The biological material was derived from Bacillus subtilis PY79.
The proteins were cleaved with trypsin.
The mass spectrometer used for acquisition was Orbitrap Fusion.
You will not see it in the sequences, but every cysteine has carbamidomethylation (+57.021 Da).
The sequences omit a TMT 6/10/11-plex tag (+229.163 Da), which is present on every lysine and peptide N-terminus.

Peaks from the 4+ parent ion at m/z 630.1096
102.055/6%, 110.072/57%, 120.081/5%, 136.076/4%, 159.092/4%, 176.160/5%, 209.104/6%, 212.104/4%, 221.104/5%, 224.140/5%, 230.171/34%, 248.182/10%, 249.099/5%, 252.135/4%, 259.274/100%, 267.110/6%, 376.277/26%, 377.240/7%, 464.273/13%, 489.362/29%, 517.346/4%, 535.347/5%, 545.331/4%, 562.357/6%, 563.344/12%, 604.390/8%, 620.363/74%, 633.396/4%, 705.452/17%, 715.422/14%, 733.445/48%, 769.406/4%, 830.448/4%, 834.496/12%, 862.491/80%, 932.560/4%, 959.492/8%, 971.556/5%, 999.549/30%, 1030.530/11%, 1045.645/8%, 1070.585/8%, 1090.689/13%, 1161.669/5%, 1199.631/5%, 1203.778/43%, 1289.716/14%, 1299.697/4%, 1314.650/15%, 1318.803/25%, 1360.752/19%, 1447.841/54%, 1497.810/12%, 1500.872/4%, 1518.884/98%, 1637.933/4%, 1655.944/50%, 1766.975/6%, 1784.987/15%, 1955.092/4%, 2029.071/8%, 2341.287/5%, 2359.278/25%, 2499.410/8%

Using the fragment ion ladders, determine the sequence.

With m/z 630.1096 and charge 4+, the precursor has a neutral mass of 2516.409 Da.

y series, C-terminal residue first, counted from water plus a proton (19.018):
y1 376.277: +357.259 = K(+229.16)
y2 489.362: +113.085 = L/I
y3 604.390: +115.028 = D
y5 1090.689: +486.299 = a gap (could be E + K(+229.16), in either order)
y6 1203.778: +113.089 = L/I
y7 1318.803: +115.025 = D
y8 1447.841: +129.038 = E
y9 1518.884: +71.043 = A
y10 1655.944: +137.060 = H
y(n) 1955.092: +299.148 = a gap (could be L/I + W, in either order)
Whole peptide (MH+) minus the last y ion: 562.32 = a gap (could be F + W, after taking off the terminal +229.16, in either order)

From a start of one proton (1.007), the b ions read from the N-terminal end:
b1 377.240: +376.233 = F with the terminal +229.16
b2 464.273: +87.033 = S
b3 563.344: +99.071 = V
b4 620.363: +57.019 = G
b5 733.445: +113.082 = L/I
b6 862.491: +129.046 = E
b7 999.549: +137.058 = H
b8 1070.585: +71.036 = A
b9 1199.631: +129.046 = E
b10 1314.650: +115.019 = D
b12 1784.987: +470.337 = a gap (could be K(+229.16) + L/I, in either order)
b14 2029.071: +244.084 = a gap (could be D + E, or M(+15.99) + P, in either order)
Gap between the last b ion and the whole peptide (MH+, less water): 470.34 = a gap (could be K(+229.16) + L/I, in either order)

Joining the ladders at b 1784.987 and y 1090.689: 357.25 = K(+229.16)
Joining the ladders at b 1784.987 and y 604.390: 129.05 = E

We match the spectrum to FSVGIEHAEDLKEDLK, calculated mass 2516.409 Da. These steps cannot tell L from I.

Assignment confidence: secure
Interpreted peaks: immonium E (102.055) | immonium H (110.072) | immonium F (120.081) | int HA (209.104) | cleaved tag (230.171) | int EH-H2O (249.099) | int EH (267.110) | y1 (376.277) | b1 (377.240) | b2 (464.273) | y2 (489.362) | a3 (535.347) | b3-H2O (545.331) | b3 (563.344) | y3 (604.390) | b4 (620.363) | a5 (705.452) | y4-H2O (715.422) | b5 (733.445) | a6 (834.496) | b6 (862.491) | a7 (971.556) | b7 (999.549) | b8 (1070.585) | y5 (1090.689) | b9 (1199.631) | y6 (1203.778) | b10 (1314.650) | y7 (1318.803) | y8 (1447.841) | y9-H2O (1500.872) | y9 (1518.884) | y10-H2O (1637.933) | y10 (1655.944) | b12 (1784.987) | y13 (1955.092) | b14 (2029.071)